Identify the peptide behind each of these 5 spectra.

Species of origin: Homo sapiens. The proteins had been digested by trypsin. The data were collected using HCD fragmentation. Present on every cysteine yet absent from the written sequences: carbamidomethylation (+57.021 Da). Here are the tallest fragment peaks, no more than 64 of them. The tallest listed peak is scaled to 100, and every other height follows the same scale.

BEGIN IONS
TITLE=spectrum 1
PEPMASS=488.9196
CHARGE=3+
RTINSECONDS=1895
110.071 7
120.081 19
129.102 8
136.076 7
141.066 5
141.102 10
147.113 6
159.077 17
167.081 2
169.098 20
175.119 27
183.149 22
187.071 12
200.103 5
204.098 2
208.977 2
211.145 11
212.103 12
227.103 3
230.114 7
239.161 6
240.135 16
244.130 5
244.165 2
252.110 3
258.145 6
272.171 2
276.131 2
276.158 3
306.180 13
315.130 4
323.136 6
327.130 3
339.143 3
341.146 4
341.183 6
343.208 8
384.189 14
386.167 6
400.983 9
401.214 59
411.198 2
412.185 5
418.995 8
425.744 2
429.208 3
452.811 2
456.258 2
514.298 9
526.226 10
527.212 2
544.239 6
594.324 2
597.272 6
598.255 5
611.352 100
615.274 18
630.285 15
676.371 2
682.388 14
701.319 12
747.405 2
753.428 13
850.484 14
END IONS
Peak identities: int(AP-CO) at 141.10; a2 at 159.08; int(AP) at 169.10; y1 at 175.12; int(PL-CO) at 183.15; b2 at 187.07; int(AQ) at 200.10; int(PL) at 211.15; int(ASA-H2O) at 212.10; int(PE) at 227.10; int(ASA) at 230.11; int(AAP) at 240.14; y5++ at 306.18; b3 at 315.13; y3-NH3 at 384.19; b4 at 386.17; y3 at 401.21; y8++ at 425.74; y4 at 514.30; b6-H2O at 526.23; b6-NH3 at 527.21; b6 at 544.24; y5-NH3 at 594.32; y5 at 611.35; b7 at 615.27; y6 at 682.39; y7 at 753.43; y8 at 850.48
Peptide call: DAQASAAPAAPLPER
P(correct): 99%
Taxon: Homo sapiens; Observed mass: 1463.737 Da; Order not shown by the fragments: D1-A2, S5-A6, P13-E14

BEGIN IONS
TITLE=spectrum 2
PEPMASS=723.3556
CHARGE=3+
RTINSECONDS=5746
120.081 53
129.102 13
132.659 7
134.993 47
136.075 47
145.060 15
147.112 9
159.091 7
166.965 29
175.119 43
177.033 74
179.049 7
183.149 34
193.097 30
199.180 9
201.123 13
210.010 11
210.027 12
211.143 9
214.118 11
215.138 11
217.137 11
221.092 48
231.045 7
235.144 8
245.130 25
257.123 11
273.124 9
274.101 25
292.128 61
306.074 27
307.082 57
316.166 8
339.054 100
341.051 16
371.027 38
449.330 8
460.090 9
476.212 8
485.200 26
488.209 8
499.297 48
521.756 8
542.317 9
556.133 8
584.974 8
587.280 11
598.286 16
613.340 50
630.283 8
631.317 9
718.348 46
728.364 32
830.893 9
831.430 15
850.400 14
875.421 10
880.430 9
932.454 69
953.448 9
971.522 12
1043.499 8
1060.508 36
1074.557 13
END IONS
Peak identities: Imm-F at 120.08; Imm-Y at 136.08; y1 at 175.12; a2 at 193.10; b2 at 221.09; b3 at 292.13; int(NVFD) at 476.21; b5-NH3 at 488.21; y4 at 499.30; y9-H2O++ at 521.76; b6-NH3 at 587.28; y5 at 613.34; y6 at 728.36; y15-NH3++ at 880.43; y8 at 932.45; y9-NH3 at 1043.50; y9 at 1060.51
Peptide call: GYAVNVFDIQQGFDNPQVR via the M+1 peak
P(correct): 85%
Lower-ranked matches: none of these, 15%
Taxon: Homo sapiens; Observed mass: 2167.045 Da (M+1 peak); Order not shown by the fragments: G1-Y2, V4-Q10, G12-F13, P16-V18

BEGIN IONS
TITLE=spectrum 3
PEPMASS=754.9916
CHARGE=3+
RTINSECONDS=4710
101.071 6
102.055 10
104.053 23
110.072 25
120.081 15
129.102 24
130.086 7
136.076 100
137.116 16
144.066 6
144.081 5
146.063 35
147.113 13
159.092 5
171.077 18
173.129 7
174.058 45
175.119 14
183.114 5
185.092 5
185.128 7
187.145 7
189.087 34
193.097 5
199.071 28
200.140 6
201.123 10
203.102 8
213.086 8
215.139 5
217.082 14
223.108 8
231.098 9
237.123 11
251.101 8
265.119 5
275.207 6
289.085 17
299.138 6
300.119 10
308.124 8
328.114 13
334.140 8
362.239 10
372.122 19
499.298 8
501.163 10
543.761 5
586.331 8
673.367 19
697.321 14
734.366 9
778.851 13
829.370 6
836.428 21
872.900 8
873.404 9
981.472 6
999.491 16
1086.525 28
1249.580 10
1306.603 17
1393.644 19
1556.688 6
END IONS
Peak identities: Imm-E at 102.06; Imm-M at 104.05; Imm-H at 110.07; y1-H2O at 129.10; y1-NH3 at 130.09; Imm-Y at 136.08; a1 at 146.06; y1 at 147.11; int(ST-H2O) at 171.08; b1 at 174.06; int(ST) at 189.09; int(DT-H2O) at 199.07; int(TE-CO) at 203.10; int(TE-H2O) at 213.09; int(DT) at 217.08; int(YS-CO) at 223.11; int(TE) at 231.10; int(TY-CO) at 237.12; int(YS) at 251.10; int(TY) at 265.12; y2 at 275.21; b2 at 289.09; int(YSG) at 308.12; y3 at 362.24; b3-H2O at 372.12; y4 at 499.30; b4-H2O at 501.16; y9++ at 543.76; y5 at 586.33; y6 at 673.37; y12++ at 697.32; y13++ at 778.85; y14++ at 829.37; y7 at 836.43; y15++ at 872.90; y15++ iso1 at 873.40; y8-H2O at 981.47; y8 at 999.49; y9 at 1086.53; y10 at 1249.58; y11 at 1306.60; y12 at 1393.64; y13 at 1556.69
Peptide call: [+42.0106]-MDTESTYSGYSYYSSHSKK
P(correct): 99%
Taxon: Homo sapiens; Observed mass: 2261.953 Da; Order not shown by the fragments: T3-E4

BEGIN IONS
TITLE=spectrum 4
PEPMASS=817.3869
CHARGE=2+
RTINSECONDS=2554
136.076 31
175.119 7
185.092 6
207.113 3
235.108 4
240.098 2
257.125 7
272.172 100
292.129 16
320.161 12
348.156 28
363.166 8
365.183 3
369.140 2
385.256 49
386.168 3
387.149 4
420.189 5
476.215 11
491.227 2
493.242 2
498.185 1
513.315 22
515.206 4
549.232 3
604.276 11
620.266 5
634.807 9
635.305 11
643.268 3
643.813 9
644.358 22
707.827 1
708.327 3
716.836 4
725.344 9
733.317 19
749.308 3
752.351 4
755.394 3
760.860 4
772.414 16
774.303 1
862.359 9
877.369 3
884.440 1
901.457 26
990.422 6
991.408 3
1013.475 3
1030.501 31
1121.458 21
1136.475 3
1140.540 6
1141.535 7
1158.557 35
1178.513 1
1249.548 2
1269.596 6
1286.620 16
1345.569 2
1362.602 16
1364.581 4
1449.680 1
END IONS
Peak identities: Imm-Y at 136.08; y1 at 175.12; b2 at 185.09; int(AY-CO) at 207.11; int(AY) at 235.11; int(QQ) at 257.13; y2 at 272.17; int(YQ) at 292.13; a3 at 320.16; b3 at 348.16; int(AYQ) at 363.17; int(QEE-H2O) at 369.14; y3 at 385.26; int(QQE) at 386.17; int(QEE) at 387.15; int(YQQ) at 420.19; b4 at 476.22; int(AYQQ) at 491.23; y4 at 513.32; int(QQEE) at 515.21; int(YQQE) at 549.23; b5 at 604.28; y10-H2O++ at 634.81; y10-NH3++ at 635.31; y10++ at 643.81; y5 at 644.36; y11-NH3++ at 716.84; y11++ at 725.34; b6 at 733.32; y12-NH3++ at 752.35; y6-NH3 at 755.39; y12++ at 760.86; y6 at 772.41; b7 at 862.36; y7 at 901.46; b8 at 990.42; y8-NH3 at 1013.48; y8 at 1030.50; b9 at 1121.46; y9-H2O at 1140.54; y9-NH3 at 1141.54; y9 at 1158.56; y10-NH3 at 1269.60; y10 at 1286.62; b11-NH3 at 1345.57; b11 at 1362.60; y11 at 1449.68
Peptide call: [+42.0106]-AAYQQEEQMQLPR
P(correct): 99%
Taxon: Homo sapiens; Observed mass: 1632.759 Da; Order not shown by the fragments: none

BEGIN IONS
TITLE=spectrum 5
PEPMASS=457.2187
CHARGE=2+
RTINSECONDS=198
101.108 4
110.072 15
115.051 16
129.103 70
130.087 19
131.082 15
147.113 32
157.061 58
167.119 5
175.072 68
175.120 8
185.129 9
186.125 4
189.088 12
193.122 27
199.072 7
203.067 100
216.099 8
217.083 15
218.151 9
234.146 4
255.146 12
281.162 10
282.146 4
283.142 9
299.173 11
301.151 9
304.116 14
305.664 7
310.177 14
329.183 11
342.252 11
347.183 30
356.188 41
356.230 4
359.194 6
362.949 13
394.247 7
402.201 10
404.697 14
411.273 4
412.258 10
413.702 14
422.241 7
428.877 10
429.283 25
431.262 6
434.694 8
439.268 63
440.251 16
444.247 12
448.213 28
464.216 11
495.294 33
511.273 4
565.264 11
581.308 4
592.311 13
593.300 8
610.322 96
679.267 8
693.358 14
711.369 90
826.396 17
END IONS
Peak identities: Imm-K at 101.11; y1-H2O at 129.10; y1-NH3 at 130.09; y1 at 147.11; a2 at 175.07; int(GK) at 186.13; int(DT-CO) at 189.09; int(DT-H2O) at 199.07; b2 at 203.07; int(DT) at 217.08; int(N[+0.9840]GK) at 301.15; b3 at 304.12; y5++ at 305.66; y2 at 310.18; y6-H2O++ at 347.18; y6++ at 356.19; int(TN[+0.9840]GK) at 402.20; y7-H2O++ at 404.70; y7++ at 413.70; p-H2O++ at 448.21; int(N[+0.9840]GKY) at 464.22; y4 at 495.29; y5-NH3 at 593.30; y5 at 610.32; y6-H2O at 693.36; y6 at 711.37; y7 at 826.40
Peptide call: SDTN[+0.9840]GKYK
P(correct): 99%
Taxon: Homo sapiens; Observed mass: 912.423 Da; Order not shown by the fragments: G5-K6